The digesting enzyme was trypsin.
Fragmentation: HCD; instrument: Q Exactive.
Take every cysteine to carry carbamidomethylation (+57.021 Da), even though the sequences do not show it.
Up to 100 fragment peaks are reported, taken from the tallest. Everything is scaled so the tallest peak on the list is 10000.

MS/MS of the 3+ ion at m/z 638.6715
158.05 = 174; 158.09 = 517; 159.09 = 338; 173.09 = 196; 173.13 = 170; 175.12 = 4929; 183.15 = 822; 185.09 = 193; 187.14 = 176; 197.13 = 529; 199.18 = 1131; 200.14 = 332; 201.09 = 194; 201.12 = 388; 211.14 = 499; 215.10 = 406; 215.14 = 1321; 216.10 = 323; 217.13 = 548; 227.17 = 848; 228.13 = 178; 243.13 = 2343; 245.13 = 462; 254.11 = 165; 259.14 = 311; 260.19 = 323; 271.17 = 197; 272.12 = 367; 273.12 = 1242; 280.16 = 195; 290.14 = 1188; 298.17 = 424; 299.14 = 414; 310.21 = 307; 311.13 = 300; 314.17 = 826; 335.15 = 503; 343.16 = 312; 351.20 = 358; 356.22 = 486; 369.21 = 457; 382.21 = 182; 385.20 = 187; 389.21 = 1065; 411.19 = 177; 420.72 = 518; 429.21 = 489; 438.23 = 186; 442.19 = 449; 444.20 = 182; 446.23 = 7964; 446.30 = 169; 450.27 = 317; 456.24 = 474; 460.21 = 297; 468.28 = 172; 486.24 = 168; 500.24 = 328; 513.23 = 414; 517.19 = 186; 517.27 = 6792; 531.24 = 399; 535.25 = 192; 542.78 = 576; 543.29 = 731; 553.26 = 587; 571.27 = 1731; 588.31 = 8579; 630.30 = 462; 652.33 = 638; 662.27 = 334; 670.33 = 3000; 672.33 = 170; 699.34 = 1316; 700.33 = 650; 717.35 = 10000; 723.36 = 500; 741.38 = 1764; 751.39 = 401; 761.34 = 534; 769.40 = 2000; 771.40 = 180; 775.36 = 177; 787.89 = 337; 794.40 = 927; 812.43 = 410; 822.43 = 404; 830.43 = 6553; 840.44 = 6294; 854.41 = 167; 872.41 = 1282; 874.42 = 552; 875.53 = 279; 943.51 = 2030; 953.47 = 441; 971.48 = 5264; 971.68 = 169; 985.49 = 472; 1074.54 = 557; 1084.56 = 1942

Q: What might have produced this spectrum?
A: VPISASDVAMLLEAAGVDR
Conf.: 98%
Runners-up: -

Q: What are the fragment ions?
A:
175.12  y1
290.14  y2
389.21  y3
446.23  y4
517.27  y5
259.14  y5 2+
588.31  y6
717.35  y7
830.43  y8
943.51  y9
1074.54  y10
197.13  b2
310.21  b3
468.28  b5
670.33  b7
769.40  b8
840.44  b9
971.48  b10
1084.56  b11
158.09  y1-NH3
273.12  y2-NH3
429.21  y4-NH3
500.24  y5-NH3
699.34  y7-H2O
700.33  y7-NH3
450.27  b5-H2O
652.33  b7-H2O
751.39  b8-H2O
822.43  b9-H2O
953.47  b10-H2O
173.09  int EA-CO
173.13  int IS-CO
183.15  int PI-CO
199.18  int LL-CO
201.09  int EA
201.12  int IS
211.14  int PI
215.10  int DV
215.14  int LE-CO
217.13  int ML-CO
227.17  int LL
228.13  int AGV
243.13  int LE
245.13  int ML
254.11  int EAA-H2O
272.12  int EAA
280.16  int PIS-H2O
298.17  int PIS
314.17  int LEA
343.16  int AGVD
356.22  int LLE
369.21  int PISA
385.20  int LEAA
456.24  int PISAS
571.27  int PISASD